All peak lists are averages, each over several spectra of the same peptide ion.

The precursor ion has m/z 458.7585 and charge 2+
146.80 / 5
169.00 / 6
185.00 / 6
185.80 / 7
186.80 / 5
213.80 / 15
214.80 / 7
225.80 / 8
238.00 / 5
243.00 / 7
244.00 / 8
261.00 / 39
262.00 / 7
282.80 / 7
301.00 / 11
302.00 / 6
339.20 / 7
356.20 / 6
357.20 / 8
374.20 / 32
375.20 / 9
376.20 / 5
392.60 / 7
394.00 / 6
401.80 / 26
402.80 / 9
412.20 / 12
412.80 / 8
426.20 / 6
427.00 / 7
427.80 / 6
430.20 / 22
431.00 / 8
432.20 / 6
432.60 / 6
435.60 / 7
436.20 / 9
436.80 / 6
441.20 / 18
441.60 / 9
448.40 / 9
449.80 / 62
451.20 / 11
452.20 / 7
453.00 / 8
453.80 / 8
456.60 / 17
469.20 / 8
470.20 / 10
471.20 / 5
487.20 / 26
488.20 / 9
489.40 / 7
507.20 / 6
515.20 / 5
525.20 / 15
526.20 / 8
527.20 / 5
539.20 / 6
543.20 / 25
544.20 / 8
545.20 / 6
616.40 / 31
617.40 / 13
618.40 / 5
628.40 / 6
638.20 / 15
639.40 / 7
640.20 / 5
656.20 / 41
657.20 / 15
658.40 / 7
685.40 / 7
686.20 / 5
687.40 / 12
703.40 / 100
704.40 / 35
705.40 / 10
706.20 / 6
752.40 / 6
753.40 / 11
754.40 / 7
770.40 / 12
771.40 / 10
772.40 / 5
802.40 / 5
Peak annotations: {"261.00": "y2+", "374.20": "y3+", "487.20": "y4+", "616.40": "y5+", "703.40": "y6+", "802.40": "y7+", "401.80": "y7++", "213.80": "b3+", "301.00": "b4+", "543.20": "b6+", "656.20": "b7+", "770.40": "b8+", "356.20": "y3-H2O+", "357.20": "y3-NH3+", "470.20": "y4-NH3+", "685.40": "y6-H2O+", "412.20": "b5-H2O+", "525.20": "b6-H2O+", "638.20": "b7-H2O+", "752.40": "b8-H2O+", "753.40": "b8-NH3+", "244.00": "y2-NH3+ or y4++", "430.20": "b5+ or y8++", "449.80": "precursor-H2O++", "375.20": "y3+ M+1", "488.20": "y4+ M+1", "544.20": "b6+ M+1", "617.40": "y5+ M+1", "657.20": "b7+ M+1", "704.40": "y6+ M+1", "754.40": "b8-NH3+ M+1"}
Possible peptides:
1. GGVSEILNK | very strong
Modifications: none
Elemental formula: C39H69N11O14
Theoretical neutral mass: 915.5025 Da
Matched intensity: 62%
Bond coverage: 7 of 8
Order taken from the database: none

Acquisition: The sample was taken from Danio rerio. Fragmented by CID. Fragment tolerance: 0.5 m/z.